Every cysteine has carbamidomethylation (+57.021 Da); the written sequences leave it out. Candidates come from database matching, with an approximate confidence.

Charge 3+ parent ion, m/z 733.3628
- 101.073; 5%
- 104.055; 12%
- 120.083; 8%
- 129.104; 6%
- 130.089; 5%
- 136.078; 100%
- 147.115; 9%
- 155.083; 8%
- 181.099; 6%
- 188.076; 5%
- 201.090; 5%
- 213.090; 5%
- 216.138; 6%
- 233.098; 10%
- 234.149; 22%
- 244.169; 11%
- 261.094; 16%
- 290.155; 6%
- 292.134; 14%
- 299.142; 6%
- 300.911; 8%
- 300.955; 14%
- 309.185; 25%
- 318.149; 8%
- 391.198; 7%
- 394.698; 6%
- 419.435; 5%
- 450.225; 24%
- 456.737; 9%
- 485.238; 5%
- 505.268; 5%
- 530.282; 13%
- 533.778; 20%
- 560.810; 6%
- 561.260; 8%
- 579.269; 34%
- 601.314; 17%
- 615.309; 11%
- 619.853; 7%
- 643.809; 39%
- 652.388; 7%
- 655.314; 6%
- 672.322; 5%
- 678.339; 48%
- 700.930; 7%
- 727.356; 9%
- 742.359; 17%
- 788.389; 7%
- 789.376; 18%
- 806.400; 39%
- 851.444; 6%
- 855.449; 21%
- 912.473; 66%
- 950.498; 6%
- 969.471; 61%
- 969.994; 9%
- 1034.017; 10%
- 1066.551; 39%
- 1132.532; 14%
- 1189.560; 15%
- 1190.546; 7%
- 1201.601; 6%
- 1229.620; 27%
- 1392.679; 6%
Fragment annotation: 101.073 (imm Q); 104.055 (imm M); 129.104 (y1-H2O); 130.089 (y1-NH3); 136.078 (imm Y); 147.115 (y1); 155.083 (GP internal); 213.090 (PD internal); 216.138 (y2-H2O); 233.098 (a2); 234.149 (y2); 261.094 (b2); 292.134 (YQ internal); 318.149 (PGY internal); 394.698 (y7-H2O++); 450.225 (y4); 456.737 (b8++); 485.238 (y8++); 505.268 (b9++); 530.282 (b4); 533.778 (b10++); 561.260 (y5-H2O); 579.269 (y5); 615.309 (b11++); 643.809 (y11++); 672.322 (y12++); 678.339 (y6); 727.356 (parent-H2O+++); 742.359 (b6); 788.389 (y7-H2O); 789.376 (y7-NH3); 806.400 (y7); 855.449 (b7); 912.473 (b8); 969.471 (y8); 1034.017 (y18++); 1066.551 (b10); 1132.532 (y9); 1189.560 (y10); 1229.620 (b11); 1392.679 (b12)
Rank 1: MELRPDLGPGYYQVESESK
Est. probability: 99%
Calculated monoisotopic mass: 2197.0361 Da | Mass error: +13.8 ppm | Explained intensity: 81% | Cleavages seen: 15 of 18 | Source protein: Mannosyl-glycoprotein endo-beta-N-acetylglucosamidase-like domain-containing protein (CNY62_04710, A0A291C1A9) | Organism: Brochothrix thermosphacta | Precursor neutral mass: 2197.067 Da

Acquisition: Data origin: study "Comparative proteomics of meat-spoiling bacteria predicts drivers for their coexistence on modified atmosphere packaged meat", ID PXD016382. Sample details: material: bacterial cells; medium: meat simulation medium; time: exponential growth phase. Proteolysis: trypsin. Instrument used: Q Exactive HF-X. Fragmentation used: HCD.